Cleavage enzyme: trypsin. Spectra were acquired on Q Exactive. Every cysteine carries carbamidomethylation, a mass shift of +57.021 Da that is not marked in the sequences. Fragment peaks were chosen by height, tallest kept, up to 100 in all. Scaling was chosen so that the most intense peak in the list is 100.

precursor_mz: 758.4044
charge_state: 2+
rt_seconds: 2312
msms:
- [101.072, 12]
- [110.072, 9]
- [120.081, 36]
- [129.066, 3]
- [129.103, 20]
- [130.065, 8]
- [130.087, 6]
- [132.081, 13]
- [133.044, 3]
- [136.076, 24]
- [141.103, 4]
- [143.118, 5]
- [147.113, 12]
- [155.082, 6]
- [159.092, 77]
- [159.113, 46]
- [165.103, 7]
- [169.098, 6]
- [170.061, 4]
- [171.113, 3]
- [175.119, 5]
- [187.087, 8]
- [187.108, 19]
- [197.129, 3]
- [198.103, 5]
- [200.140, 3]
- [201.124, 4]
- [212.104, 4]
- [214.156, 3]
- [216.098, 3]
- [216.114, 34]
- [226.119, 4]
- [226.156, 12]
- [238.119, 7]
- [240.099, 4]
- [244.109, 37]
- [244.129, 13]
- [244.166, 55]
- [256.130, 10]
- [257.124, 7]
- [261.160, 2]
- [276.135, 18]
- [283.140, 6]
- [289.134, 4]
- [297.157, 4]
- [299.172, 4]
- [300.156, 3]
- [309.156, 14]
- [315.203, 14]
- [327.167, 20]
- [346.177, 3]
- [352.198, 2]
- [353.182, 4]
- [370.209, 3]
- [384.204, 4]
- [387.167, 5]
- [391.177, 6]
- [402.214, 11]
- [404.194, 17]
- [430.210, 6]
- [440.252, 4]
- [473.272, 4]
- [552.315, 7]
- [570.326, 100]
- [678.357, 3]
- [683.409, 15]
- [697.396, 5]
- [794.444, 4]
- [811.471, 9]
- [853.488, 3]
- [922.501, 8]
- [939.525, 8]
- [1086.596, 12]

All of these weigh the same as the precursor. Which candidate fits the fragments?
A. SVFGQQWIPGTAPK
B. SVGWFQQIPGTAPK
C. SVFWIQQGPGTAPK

B = SVGWFQQIPGTAPK. The b and y ion matches total 7 for A, 12 for B and 6 for C.

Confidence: very high, 99%
Peak assignments:
  101.07 imm. Q
  120.08 imm. F
  129.10 y(1)-H2O
  130.09 y(1)-NH3
  147.11 y(1)
  155.08 PG internal
  159.09 imm. W
  159.11 a(2)
  169.10 b(2)-H2O
  187.11 b(2)
  216.11 GW-CO internal
  226.12 b(3)-H2O
  226.16 y(2)-H2O
  238.12 PGT-H2O internal
  244.11 GW internal
  244.13 b(3)
  244.17 y(2)
  256.13 PGT internal
  257.12 QQ internal
  276.14 FQ internal
  315.20 y(3)
  327.17 PGTA internal
  370.21 QQI internal
  391.18 GWF internal
  402.21 a(4)
  404.19 FQQ internal
  430.21 b(4)
  473.27 y(5)
  552.32 y(6)-H2O
  570.33 y(6)
  683.41 y(7)
  794.44 y(8)-NH3
  811.47 y(8)
  922.50 y(9)-NH3
  939.53 y(9)
  1086.60 y(10)